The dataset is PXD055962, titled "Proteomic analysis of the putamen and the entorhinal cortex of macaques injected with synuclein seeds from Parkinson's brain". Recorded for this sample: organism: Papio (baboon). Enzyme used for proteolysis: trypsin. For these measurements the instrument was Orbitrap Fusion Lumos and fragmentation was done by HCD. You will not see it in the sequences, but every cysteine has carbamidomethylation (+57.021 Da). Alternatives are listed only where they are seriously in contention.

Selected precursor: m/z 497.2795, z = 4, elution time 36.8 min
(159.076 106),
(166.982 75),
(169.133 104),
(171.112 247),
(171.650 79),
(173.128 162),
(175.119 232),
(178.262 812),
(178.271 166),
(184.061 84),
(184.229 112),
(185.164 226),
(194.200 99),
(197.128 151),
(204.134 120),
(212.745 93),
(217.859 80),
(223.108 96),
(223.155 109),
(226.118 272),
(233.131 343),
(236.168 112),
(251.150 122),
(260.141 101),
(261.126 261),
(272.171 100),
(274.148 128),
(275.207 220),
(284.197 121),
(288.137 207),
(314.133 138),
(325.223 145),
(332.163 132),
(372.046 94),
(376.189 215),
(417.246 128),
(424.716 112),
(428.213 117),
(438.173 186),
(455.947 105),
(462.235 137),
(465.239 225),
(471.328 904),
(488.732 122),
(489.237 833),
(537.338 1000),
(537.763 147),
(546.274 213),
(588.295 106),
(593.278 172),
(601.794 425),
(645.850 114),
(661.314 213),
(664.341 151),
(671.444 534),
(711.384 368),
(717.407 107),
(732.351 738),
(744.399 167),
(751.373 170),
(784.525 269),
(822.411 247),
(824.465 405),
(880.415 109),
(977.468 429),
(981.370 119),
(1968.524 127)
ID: PSEPRPSPEPQISIPVKK 0.99
Mods: none
Elemental formula: C89H148N24O27
Mass error: -2.9 ppm
Matched intensity: 34%
Source protein: Dihydrolipoamide acetyltransferase component of pyruvate dehydrogenase complex (PDHX, A0A096MMB9)
Position in protein: 156-173
Neutral mass: 1985.089 Da
Order not fixed by the main ion series: P1-E3, P4-P6, S13-I14, P15-V16
Fragment matches: 236.168 is y4²⁺; 275.207 is y2; 284.197 is y5-NH3²⁺; 314.133 is b3; 325.223 is internal PVK; 376.189 is b7²⁺; 424.716 is b8²⁺; 471.328 is y4; 489.237 is b9²⁺; 537.763 is b10²⁺; 593.278 is b11-NH3²⁺; 601.794 is b11²⁺; 664.341 is b6; 671.444 is y6; 751.373 is b7; 784.525 is y7; 977.468 is b9